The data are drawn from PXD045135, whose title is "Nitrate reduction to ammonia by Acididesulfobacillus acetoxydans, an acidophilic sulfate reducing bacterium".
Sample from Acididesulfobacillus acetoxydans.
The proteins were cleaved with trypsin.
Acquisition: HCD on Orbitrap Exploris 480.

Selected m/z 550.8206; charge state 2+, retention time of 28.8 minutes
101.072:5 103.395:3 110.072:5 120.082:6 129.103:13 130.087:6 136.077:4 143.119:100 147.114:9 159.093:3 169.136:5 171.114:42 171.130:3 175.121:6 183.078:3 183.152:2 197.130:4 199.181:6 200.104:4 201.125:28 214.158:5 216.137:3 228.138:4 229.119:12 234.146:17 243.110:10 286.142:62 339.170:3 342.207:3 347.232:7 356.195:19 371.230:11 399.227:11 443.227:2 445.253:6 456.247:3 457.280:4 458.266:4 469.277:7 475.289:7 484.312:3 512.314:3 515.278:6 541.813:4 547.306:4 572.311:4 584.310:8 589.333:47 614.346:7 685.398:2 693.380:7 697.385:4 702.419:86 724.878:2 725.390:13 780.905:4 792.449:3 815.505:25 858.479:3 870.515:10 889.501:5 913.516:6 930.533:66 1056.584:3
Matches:
#1 GLDILNQISK (near certain, 99%)
Monoisotopic mass: 1099.6237 Da; Error: +2.7 ppm; Cleavages seen: 8 of 9; Source protein: PIN domain protein (DEACI_0696, A0A8S0XV71); Position in protein: 234-243; Order not shown by the fragments: G1-L2
What each peak is: immonium Q = 101.072; y1-H2O+ = 129.103; y1-NH3+ = 130.087; a2+ = 143.119; y1+ = 147.114; b2+ = 171.114; internal IS = 201.125; y2-H2O+ = 216.137; internal LN = 228.138; internal LD = 229.119; y2+ = 234.146; internal NQ = 243.110; b3+ = 286.142; internal LDI = 342.207; y3+ = 347.232; internal LNQ = 356.195; a4+ = 371.230; b4+ = 399.227; internal NQIS = 443.227; internal DILN = 456.247; y4-H2O+ = 457.280; y4-NH3+ = 458.266; internal ILNQ = 469.277; y4+ = 475.289; a5+ = 484.312; b5+ = 512.314; prec-H2O++ = 541.813; y5-NH3+ = 572.311; y5+ = 589.333; y6-NH3+ = 685.398; y6+ = 702.419; y7+ = 815.505; y8+ = 930.533
Likely co-fragmented peptide: RFPNVVAQAYWPKEEVLR, 4+, precursor 551.30. Ions: y1+ = 175.121; b4+ = 515.278; b5+ = 614.346; y7+ = 870.515; y8+ = 1056.584